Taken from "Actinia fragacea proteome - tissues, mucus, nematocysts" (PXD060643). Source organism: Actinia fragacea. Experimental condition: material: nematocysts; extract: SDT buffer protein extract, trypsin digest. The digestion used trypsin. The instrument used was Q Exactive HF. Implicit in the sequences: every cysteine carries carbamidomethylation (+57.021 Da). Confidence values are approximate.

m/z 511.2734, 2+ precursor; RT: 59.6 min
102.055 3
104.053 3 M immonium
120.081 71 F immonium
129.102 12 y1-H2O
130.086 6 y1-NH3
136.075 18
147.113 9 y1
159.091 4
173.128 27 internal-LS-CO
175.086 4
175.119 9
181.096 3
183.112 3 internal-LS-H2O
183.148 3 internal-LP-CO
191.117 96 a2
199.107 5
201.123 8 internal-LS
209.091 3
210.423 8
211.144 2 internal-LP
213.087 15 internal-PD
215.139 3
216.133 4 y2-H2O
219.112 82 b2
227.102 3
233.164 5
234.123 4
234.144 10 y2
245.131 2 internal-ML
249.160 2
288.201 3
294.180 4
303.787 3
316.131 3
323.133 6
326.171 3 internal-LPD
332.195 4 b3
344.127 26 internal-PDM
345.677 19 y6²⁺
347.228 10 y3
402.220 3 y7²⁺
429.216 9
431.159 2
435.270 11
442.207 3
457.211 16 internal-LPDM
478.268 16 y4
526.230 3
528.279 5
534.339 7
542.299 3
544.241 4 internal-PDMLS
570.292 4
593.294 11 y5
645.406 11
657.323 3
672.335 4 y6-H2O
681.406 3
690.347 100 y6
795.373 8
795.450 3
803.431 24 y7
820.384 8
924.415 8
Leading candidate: AFLPDMLSK
Match probability: 99%
PTMs: none
Share of listed intensity explained: 76%
Protein: Epidermal retinol dehydrogenase 2-like (LOC116297633, A0A6P8HZE5)
Position in protein: 155-163
Stretches of unproven order: A1-F2